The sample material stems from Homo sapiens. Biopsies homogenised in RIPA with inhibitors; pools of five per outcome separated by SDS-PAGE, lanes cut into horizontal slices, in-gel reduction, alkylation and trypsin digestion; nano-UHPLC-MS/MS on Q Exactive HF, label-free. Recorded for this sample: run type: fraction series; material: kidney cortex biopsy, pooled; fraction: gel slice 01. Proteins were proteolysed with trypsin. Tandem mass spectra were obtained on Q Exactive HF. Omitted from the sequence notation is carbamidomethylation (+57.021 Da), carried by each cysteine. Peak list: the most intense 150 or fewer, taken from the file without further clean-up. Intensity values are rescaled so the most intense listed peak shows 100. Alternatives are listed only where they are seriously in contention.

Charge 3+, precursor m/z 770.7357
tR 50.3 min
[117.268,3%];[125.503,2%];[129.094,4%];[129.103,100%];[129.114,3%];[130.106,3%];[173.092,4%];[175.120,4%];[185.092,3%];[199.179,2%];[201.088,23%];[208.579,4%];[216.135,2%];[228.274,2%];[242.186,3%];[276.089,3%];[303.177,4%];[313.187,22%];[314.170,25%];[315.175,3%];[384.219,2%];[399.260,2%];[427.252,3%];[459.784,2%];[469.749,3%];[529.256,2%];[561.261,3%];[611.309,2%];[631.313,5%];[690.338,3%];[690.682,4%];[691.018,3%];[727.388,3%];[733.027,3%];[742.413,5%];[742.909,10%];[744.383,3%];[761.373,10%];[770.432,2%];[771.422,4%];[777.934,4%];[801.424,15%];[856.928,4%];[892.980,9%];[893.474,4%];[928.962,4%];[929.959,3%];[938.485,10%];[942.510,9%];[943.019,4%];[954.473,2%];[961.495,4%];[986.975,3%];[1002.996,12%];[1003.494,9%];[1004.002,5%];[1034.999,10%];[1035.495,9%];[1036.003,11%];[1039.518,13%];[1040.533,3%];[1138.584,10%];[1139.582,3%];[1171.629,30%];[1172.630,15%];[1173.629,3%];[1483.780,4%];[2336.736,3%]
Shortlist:
1. IKPDGSSLM(ox)NIVTHGIGENGVR | 0.90
Calculated mass: 2309.1798 Da
Backbone bonds with an ion: 10 of 21
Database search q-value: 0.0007
Ions assigned: y8 801.424; y10 1039.518; y20++ 2nd isotope 1036.003; y20++ 1034.999; y9 938.485; y11 1138.584; y20++ isotope 1035.495; y6 631.313; y18++ 928.962; y1 175.120; y16++ 856.928; imm. R 129.114; y20+++ 690.338; y7 744.383; b2 242.186; y9++ 469.749; y11 isotope 1139.582